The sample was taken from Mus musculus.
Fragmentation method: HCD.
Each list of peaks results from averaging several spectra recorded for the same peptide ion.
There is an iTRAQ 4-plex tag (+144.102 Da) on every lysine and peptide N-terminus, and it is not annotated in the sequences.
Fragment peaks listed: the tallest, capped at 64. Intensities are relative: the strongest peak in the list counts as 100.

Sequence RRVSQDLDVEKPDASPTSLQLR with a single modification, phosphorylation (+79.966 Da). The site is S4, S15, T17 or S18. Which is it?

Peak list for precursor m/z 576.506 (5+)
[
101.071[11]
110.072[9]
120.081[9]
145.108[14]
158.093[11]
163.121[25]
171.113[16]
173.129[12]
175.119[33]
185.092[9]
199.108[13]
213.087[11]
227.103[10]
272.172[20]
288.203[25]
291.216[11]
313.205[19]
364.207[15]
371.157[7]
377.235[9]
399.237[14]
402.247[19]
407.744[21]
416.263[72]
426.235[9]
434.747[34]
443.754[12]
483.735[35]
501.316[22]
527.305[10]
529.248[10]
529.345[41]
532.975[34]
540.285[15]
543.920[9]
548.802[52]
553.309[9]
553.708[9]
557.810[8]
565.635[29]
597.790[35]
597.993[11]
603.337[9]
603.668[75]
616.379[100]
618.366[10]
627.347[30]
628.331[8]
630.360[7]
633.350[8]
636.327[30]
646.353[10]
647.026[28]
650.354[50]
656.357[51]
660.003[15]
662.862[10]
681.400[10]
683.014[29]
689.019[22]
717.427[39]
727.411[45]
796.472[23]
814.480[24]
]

S4 is the modified position, so the peptide reads RRVS[+79.9663]QDLDVEKPDASPTSLQLR. Looking at b6^2 at 483.735, b8^2 at 597.790 and b13^3 at 636.327, the match is with S4, not with S15. It is S4, and not T17, that fits b6^2 at 483.735, b8^2 at 597.790 and y6 at 717.427. On the basis of b6^2 at 483.735, y5 at 616.379 and y6 at 717.427, the site that fits is S4, not S18.

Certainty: 99%
Assignments: 616.379 y5, 416.263 y3, 548.802 b8-H3PO4^2, 529.345 y4, 717.427 y6, 483.735 b6^2, 597.790 b8^2, 434.747 b6-H3PO4^2, 175.119 y1, 636.327 b13^3, 565.635 b11^3, 288.203 y2, 814.480 y7, 796.472 y7-H2O, 501.316 int(VEK), 689.019 b15^3, 407.744 y7^2, 313.205 b4-H3PO4^2, 402.247 int(EK), 171.113 int(PT-CO), 660.003 b14^3, 399.237 y3-NH3, 145.108 whole tag, 199.108 int(PT), 158.093 y1-NH3, 213.087 int(PD), 101.071 imm Q, 662.862 b10-H3PO4^2, 377.235 b5-H3PO4^2, 185.092 int(SP), 371.157 int(PDAS)